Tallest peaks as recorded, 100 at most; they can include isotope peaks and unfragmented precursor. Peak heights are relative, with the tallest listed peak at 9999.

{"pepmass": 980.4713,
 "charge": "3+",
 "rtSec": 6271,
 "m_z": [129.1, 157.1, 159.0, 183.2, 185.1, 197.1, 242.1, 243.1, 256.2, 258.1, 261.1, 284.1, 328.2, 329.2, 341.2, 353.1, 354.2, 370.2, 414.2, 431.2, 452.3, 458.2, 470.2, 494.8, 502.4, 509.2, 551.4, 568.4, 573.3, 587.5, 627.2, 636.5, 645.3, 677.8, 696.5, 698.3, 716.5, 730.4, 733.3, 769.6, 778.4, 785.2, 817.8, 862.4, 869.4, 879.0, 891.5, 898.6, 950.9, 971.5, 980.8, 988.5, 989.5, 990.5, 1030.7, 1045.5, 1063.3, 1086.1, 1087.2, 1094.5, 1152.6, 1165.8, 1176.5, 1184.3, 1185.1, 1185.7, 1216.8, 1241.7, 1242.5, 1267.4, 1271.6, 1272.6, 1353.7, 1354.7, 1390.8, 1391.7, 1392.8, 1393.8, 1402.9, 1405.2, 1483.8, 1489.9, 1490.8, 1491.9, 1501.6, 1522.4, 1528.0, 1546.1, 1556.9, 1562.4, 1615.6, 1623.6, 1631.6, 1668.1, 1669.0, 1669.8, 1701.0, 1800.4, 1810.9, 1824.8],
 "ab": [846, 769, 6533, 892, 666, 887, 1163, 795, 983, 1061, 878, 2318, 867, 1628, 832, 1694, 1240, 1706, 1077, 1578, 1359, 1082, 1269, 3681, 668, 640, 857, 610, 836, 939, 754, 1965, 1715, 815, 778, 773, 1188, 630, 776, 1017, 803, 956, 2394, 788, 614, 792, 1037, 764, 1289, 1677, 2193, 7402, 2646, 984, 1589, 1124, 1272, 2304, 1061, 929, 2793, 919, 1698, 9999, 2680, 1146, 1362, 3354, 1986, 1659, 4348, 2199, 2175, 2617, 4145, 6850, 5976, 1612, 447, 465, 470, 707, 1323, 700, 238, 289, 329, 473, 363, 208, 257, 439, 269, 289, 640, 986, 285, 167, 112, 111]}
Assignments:
733.3  y_6
891.5  y_8
988.5  y_9
494.8  y_9^2
1271.6  y_11
636.5  y_11^2
879.0  y_15^2
1086.1  y_18^2
1184.3  y_20^2
1241.7  y_21^2
329.2  b_3
458.2  b_4
573.3  b_5
898.6  b_8
778.4  b_13^2
1669.0  b_14
1353.7  b_23^2
129.1  y_1-H2O
971.5  y_9-NH3
769.6  b_13-H2O^2 or b_7
159.0  Imm-W
989.5  y_9 iso1
1272.6  y_11 iso1
ID: AAWEDPVEWVRDTLPWPSAQQDQSK
Posterior probability: 99%
Modified residues: none
Chemical formula: C132H191N35O42
Error: +1.2 ppm
Matched intensity: 39%
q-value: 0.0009
From protein: Neuron navigator 1 (Nav1, Q8CH77)
Protein's organism: Mus musculus
Order not shown by the fragments: A1-W3, P6-V7, W9-V10, R11-T13, P15-W16, S18-A19, Q20-Q23, S24-K25

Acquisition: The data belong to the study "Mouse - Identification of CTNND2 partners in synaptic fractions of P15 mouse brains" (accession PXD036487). The sample was sourced from Mus musculus. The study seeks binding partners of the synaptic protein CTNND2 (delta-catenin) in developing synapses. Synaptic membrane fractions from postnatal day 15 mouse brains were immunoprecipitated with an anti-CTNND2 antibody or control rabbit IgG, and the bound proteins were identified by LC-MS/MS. The sample: strain: Swiss; material: brain synaptic membrane fraction; time: postnatal day 15. The proteins were cleaved with trypsin. Instrument used: Orbitrap Fusion. Fragmentation used: HCD. Low-resolution MS/MS; allow 0.5 m/z on fragment masses.